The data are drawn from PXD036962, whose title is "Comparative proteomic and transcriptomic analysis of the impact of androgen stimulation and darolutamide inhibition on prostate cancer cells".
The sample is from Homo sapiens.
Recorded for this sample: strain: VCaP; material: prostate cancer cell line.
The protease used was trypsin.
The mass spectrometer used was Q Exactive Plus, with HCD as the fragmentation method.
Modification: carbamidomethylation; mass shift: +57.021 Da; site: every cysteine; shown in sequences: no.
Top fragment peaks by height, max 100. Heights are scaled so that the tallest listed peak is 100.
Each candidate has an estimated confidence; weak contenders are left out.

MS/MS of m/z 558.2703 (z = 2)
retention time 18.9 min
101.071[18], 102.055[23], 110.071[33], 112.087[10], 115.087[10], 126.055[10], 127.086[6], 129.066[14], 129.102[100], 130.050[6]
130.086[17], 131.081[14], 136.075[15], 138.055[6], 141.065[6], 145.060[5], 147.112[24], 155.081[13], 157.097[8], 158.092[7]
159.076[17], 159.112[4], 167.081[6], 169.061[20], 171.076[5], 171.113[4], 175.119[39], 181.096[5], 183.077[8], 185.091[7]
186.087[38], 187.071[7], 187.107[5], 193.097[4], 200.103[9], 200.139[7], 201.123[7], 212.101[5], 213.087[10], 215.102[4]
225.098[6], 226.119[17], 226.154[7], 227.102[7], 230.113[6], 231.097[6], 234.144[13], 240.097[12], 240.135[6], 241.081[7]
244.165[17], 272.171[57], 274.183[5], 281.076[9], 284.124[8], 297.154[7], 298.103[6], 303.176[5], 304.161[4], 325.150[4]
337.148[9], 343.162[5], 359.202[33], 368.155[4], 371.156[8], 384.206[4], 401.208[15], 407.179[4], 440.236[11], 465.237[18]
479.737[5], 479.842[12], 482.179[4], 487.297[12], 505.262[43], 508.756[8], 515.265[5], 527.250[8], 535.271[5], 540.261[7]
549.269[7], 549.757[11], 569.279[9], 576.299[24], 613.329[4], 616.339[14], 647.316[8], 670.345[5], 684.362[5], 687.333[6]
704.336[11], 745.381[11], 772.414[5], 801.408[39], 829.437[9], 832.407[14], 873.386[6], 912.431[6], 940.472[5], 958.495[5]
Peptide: (+27.99)-TGPSEEKPSR, probability 80%; else other, probability 20%
Observed mass: 1114.526 Da
Interpreted peaks: 175.119 (y1), 359.202 (y3), 487.297 (y4), 616.339 (y5), 745.381 (y6), 832.407 (y7), 465.237 (y8 2+), 130.050 (b1), 187.071 (b2), 284.124 (b3), 371.156 (b4), 158.092 (y1-NH3), 169.061 (b2-H2O), 102.055 (a1), 159.076 (a2), 343.162 (a4), 549.269 (precursor-H2O 2+), 549.757 (precursor-NH3 2+), 112.087 (Imm-R-NH3)